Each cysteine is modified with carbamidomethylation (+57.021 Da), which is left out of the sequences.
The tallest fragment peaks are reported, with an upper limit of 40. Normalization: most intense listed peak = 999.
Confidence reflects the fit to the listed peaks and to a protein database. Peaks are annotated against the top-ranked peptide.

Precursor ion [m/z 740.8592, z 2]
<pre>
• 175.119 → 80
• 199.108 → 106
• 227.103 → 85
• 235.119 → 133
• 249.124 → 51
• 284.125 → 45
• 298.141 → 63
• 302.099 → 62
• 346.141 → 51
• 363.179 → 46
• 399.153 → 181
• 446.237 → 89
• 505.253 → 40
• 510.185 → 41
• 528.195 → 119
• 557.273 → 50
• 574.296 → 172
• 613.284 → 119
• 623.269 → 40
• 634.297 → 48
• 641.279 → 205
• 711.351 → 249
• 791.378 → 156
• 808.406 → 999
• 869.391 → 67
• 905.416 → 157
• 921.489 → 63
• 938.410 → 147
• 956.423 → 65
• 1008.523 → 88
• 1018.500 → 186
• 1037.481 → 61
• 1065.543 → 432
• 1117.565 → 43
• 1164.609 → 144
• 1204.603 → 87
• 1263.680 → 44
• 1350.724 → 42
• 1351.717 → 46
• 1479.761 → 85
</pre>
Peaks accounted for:
- 175.119: y1
- 791.378: y6
- 905.416: y7
- 1018.500: y8
- 1117.565: y9
- 1204.603: y10
- 346.141: b3-H2O
- 249.124: a2
Call: EFSVLNMENEIR, probability 99%
Formula: C63H101N17O22S | Calculated mass: 1479.7028 Da | Precursor mass error: +0.7 ppm | Protein: Uncharacterized protein (g.22826, A0A1B6GFY3) | Neutral mass: 1479.704 Da | Residues whose order the peaks leave open: E1-F2, M7-I11

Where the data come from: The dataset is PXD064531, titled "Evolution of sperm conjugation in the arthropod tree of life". The study traces how sperm conjugation evolved across arthropods and uses comparative proteomics of spermatostyles (sperm conjugate structures) from true bugs to test for molecular convergence with beetles. Spermatostyles pooled from several males were prepared in two replicate samples per species, each split into four gel slices. The proteins had been digested by trypsin. Source instrument: Orbitrap Fusion Lumos.